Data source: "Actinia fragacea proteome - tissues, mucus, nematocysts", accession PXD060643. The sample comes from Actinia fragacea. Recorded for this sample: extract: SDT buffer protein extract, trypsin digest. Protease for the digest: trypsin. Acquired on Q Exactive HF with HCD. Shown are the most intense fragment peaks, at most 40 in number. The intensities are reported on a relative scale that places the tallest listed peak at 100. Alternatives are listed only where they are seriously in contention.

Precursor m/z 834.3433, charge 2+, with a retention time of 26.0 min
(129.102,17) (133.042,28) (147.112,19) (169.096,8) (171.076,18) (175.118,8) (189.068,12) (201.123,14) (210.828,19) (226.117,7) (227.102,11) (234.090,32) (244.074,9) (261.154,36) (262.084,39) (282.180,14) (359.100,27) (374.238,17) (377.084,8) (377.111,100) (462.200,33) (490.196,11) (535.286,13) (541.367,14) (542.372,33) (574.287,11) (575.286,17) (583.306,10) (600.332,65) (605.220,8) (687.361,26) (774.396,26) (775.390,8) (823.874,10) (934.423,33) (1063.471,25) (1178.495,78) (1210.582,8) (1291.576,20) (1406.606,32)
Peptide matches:
1) C[Carbamidomethyl]TDIDEC[Carbamidomethyl]SSPELNK - very high, 99%
PTMs: carbamidomethylation on C1 and carbamidomethylation on C7
Intensity explained: 76%
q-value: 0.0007
Source protein: Uncharacterized protein LOC116295652 (LOC116295652, A0A6P8I3K2)
Neutral mass: 1666.672 Da
Order not fixed by the main ion series: C1-T2, P10-E11
Interpreted peaks: 377.11 [b3] | 1178.50 [y10] | 600.33 [y5] | 262.08 [b2] | 261.15 [y2] | 462.20 [a4] | 934.42 [y8] | 1406.61 [y12] | 234.09 [a2] | 133.04 [a1] | 359.10 [b3-H2O] | 687.36 [y6] | 774.40 [y7] | 1063.47 [y9] | 1291.58 [y11] | 147.11 [y1] | 374.24 [y3] | 129.10 [y1-H2O] | 490.20 [b4] | 227.10 [PE internal] | 583.31 [y5-NH3] | 244.07 [b2-H2O] | 605.22 [b5]